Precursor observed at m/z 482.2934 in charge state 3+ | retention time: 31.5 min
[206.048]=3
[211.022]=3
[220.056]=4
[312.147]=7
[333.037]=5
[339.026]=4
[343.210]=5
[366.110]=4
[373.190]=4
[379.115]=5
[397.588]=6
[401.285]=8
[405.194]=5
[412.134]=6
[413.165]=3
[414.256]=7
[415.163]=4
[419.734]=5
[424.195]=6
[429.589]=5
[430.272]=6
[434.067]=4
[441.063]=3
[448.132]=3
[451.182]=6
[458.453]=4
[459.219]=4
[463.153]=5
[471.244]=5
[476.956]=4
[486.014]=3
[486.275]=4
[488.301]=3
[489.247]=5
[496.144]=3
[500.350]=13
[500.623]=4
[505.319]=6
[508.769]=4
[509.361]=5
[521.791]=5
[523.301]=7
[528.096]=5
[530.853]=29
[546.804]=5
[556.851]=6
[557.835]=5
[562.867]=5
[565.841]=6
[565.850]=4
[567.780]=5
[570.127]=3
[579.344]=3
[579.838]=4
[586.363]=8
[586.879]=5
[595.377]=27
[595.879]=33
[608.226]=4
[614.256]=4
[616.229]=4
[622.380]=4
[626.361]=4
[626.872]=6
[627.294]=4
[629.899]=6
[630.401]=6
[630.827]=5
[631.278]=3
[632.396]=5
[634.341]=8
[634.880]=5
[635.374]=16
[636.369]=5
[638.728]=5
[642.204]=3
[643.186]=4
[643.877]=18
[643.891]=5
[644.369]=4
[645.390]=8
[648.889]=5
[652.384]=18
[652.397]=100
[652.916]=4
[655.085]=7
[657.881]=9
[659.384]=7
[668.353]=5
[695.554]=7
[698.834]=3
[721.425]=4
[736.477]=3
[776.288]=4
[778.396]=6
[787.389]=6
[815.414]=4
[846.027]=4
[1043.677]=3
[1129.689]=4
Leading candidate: (+42.01)-VNEYKRIVLLR
How sure: 0.99
Modified residues: acetylation on the N-terminus
Elemental formula: C66H113N19O17
Precursor mass error: +1.5 ppm
Explained intensity: 36%
Observed mass: 1443.858 Da
Explained peaks: 652.397 -> y10(2+) | 595.879 -> y9(2+)+i | 530.853 -> y8(2+) | 595.377 -> y9(2+) | 643.877 -> y10-17(2+) | 500.350 -> y4 | 401.285 -> y3 | 586.363 -> y9-18(2+) | 626.872 -> b10-18(2+) | 815.414 -> b6-17 | 1043.677 -> y8-17 | 579.344 -> b9(2+)

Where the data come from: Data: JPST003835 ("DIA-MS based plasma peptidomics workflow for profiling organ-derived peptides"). The sample comes from Mus musculus. Recorded for this sample: material: liver; extract: endogenous peptide extract. No protease digestion was performed before the peptides were measured. These spectra were measured on timsTOF HT.